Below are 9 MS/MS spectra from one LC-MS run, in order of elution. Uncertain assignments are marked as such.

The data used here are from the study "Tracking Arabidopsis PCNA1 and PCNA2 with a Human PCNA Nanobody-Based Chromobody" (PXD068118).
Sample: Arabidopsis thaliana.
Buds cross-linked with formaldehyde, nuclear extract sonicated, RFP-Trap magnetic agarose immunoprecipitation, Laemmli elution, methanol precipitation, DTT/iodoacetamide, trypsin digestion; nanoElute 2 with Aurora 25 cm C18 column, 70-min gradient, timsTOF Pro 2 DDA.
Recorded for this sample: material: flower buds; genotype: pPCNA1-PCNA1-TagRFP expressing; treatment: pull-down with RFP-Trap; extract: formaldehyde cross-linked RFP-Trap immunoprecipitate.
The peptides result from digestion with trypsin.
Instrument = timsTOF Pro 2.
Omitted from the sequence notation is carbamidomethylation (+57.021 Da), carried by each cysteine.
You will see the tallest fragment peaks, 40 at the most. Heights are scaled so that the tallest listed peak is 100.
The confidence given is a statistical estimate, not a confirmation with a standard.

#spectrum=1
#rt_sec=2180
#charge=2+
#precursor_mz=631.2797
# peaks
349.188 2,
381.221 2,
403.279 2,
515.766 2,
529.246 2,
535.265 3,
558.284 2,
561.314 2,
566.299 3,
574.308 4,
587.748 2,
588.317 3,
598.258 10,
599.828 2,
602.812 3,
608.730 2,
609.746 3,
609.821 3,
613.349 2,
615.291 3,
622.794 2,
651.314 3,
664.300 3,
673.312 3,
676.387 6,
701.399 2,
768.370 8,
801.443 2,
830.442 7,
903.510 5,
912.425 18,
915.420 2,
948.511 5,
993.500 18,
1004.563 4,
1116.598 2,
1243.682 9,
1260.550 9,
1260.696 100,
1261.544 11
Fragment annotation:
529.246,y9-H2O++
598.258,y4
664.300,b7
768.370,y6
912.425,y8
1261.544,precursor
Candidate: DAYGSGLFEM(ox)R, 90%
Order not fixed by the main ion series: D1-Y3, G4-S5, G6-L7, F8-R11

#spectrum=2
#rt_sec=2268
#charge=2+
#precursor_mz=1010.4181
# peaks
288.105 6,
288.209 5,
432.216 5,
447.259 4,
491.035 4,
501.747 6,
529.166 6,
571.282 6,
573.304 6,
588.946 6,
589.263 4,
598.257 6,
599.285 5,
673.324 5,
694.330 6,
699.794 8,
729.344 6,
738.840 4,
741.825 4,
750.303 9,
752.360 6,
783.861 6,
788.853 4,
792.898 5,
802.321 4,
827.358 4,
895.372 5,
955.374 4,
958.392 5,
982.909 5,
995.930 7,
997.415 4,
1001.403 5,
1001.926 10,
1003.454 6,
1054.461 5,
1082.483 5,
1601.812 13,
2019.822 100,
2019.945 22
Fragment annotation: none
Candidate: no peptide assigned

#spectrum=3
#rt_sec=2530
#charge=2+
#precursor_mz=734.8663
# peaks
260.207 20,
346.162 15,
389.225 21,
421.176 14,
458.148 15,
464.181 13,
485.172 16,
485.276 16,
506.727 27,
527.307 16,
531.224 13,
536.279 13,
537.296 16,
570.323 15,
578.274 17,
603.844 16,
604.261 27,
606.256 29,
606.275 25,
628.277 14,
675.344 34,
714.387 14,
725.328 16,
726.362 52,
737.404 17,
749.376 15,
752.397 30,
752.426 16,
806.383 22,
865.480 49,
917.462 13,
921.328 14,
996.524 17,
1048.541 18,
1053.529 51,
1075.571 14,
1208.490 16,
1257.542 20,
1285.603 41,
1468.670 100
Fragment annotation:
604.261,b6
726.362,precursor-NH3++
752.397,y6
865.480,y7
996.524,y8
Candidate: IAACGMISQYNLK, 90%
Order not fixed by the main ion series: I1-G5, S8-K13

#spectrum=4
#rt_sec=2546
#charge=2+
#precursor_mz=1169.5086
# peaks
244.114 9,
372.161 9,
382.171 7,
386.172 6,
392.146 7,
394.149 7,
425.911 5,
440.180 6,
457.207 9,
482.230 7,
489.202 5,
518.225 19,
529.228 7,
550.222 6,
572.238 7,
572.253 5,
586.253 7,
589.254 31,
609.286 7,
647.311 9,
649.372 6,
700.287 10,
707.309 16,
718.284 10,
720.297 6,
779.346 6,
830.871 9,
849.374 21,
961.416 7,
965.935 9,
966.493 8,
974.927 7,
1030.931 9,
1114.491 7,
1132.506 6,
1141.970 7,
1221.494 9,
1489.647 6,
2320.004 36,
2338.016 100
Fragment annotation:
392.146,b3
489.202,int. DELM
518.225,y4
572.238,y5-NH3
589.254,y5
700.287,y6-H2O
707.309,b6
849.374,b8
965.935,b18-H2O++
974.927,b18++
1030.931,b19-NH3++
1221.494,b11
1489.647,y13
2338.016,precursor
Candidate: FDELMAAANEEKEAAEAQEQN, 90%
Order not fixed by the main ion series: F1-E3, L4-A6, N9-E11, K12-E16, E19-N21

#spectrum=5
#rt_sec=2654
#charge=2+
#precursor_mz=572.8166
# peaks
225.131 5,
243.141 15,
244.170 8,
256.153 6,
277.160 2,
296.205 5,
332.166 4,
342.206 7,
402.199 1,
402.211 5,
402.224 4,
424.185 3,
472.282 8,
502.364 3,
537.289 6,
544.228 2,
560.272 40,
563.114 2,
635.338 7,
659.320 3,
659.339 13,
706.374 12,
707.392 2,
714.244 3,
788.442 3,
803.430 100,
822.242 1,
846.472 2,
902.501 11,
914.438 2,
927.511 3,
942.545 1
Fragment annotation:
244.170,y2
342.206,b3
402.224,y7++
472.282,y4
560.272,int. PAYLD
635.338,y5
706.374,y6
803.430,y7
902.501,y8
Candidate: EIVPAYLDPK, 99%
Order not fixed by the main ion series: E1-I2, L7-D8, P9-K10

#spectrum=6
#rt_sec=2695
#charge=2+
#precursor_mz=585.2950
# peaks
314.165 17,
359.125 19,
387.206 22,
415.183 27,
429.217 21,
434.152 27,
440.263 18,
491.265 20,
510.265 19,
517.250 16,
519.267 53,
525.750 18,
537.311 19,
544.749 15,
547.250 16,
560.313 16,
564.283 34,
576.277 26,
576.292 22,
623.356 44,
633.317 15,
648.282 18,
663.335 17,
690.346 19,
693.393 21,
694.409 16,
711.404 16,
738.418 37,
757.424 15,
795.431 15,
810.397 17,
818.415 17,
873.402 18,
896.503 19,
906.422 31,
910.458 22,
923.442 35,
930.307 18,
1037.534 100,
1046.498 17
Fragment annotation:
359.125,y3-H2O
415.183,int. LGED
434.152,y4
510.265,b9-H2O++
519.267,b9++
576.292,precursor-H2O++
623.356,b5
648.282,y6
906.422,y8-NH3
923.442,y8
1037.534,b9
Candidate: FVKFTLGEDN, 98%
Order not fixed by the main ion series: F1-V2, K3-F4, G7-D9

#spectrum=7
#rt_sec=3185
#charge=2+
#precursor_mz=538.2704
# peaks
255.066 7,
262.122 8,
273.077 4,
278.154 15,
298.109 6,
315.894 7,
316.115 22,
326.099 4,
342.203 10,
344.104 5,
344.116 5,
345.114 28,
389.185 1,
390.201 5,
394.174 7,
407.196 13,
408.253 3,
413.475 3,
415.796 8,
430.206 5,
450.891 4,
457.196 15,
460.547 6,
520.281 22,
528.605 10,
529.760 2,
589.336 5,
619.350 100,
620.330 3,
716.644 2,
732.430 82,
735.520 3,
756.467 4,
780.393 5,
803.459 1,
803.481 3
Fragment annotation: none
Candidate: unknown

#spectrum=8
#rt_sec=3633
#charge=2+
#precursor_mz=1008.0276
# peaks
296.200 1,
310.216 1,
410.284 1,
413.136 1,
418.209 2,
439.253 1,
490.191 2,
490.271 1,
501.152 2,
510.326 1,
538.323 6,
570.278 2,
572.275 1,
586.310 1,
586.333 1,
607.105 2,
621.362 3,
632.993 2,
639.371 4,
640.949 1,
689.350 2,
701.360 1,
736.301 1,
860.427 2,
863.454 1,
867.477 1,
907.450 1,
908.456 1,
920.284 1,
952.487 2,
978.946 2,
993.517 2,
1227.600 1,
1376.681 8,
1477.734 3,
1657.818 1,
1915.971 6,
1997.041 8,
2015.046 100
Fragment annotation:
296.200,b3
510.326,a5
538.323,b5
621.362,b6-H2O
639.371,b6
860.427,y16++
907.450,y8
908.456,y8 13C
1376.681,y13
1477.734,y14
1915.971,y18
2015.046,precursor
Candidate: VPVLETPEGSVFESNAIAR, 90%
Order not fixed by the main ion series: P2-V3, L4-E5, P7-V11, F12-R19

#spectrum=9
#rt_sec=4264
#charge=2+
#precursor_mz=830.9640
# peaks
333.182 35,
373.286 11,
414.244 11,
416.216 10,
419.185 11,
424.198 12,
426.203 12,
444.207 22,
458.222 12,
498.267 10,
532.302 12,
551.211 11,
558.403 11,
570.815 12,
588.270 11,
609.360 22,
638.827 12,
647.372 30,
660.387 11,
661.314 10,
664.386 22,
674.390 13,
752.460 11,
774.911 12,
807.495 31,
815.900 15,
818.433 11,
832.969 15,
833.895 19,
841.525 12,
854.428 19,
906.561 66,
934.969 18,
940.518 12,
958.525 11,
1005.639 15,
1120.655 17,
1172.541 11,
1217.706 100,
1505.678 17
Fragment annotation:
373.286,y3
416.216,a4
426.203,b4-H2O
444.207,b4
609.360,y11++
661.314,int. PDVVSY
664.386,y12-H2O++
807.495,y7
854.428,b8
906.561,y8
1005.639,y9
1120.655,y10
1217.706,y11
Candidate: SDIQPDVVSYALLIK, 90%
Order not fixed by the main ion series: S1-Q4, S9-L12, L13-K15